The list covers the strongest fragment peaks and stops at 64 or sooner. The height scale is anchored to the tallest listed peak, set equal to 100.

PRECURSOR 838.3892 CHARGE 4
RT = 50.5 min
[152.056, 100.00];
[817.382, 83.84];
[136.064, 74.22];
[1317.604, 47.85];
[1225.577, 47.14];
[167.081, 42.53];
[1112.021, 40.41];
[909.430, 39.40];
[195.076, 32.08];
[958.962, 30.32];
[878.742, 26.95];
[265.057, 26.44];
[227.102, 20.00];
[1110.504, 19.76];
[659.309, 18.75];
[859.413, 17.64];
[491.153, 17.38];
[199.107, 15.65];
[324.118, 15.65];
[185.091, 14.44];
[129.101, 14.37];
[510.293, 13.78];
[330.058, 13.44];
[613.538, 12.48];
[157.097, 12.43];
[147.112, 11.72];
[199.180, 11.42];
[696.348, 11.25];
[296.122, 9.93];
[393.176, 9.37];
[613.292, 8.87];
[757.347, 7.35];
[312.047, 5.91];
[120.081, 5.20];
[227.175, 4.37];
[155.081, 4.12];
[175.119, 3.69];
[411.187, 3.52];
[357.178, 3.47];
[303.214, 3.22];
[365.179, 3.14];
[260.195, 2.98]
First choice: LLPS(+79.97)PEPSPEGSYVGQHSQGLGGHYADSYLK, probability 80%; else LLPSPEPS(+79.97)PEGSYVGQHSQGLGGHYADSYLK, probability 10%
The fragments leave the site open.
Protein match: Isoform 2 of Ribonucleoprotein PTB-binding 1 (RAVER1, Q8IY67-2)
Fragment ions (best match):
y1 +K	147.112
y2 +L	260.195
y4 +SY	510.293
y6 +AD	696.348
y7 +Y	859.413
y10 +GGH	1110.504
y17++	909.430
y18++ +V	958.962
y23++	1225.577
y23+++	817.382
y25++ +PS	1317.604
y25+++	878.742
b2 +LL	227.175
y1-H2O	129.101
b21-H2O++	1112.021
a2	199.180
int. VG	157.097
int. PS-H2O	167.081
int. PS	185.091
int. PE-CO	199.107
int. PE	227.102
int. PS(+79.97)	265.057
int. PEPS	411.187
int. PS(+79.97)PE	491.153

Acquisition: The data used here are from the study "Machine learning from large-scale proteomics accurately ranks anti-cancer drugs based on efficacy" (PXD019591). Species sampled: Homo sapiens. Proteomic and phosphoproteomic profiling of a panel of AML, esophageal and hepatocellular carcinoma cell lines, each grown in three independent cultures, to train a machine learning model that ranks anti-cancer drugs by efficacy. Runs are basal profiles without drug treatment. Conditions of this sample: material: cancer cell line. Digestion was done with trypsin. MS used: Q Exactive Plus.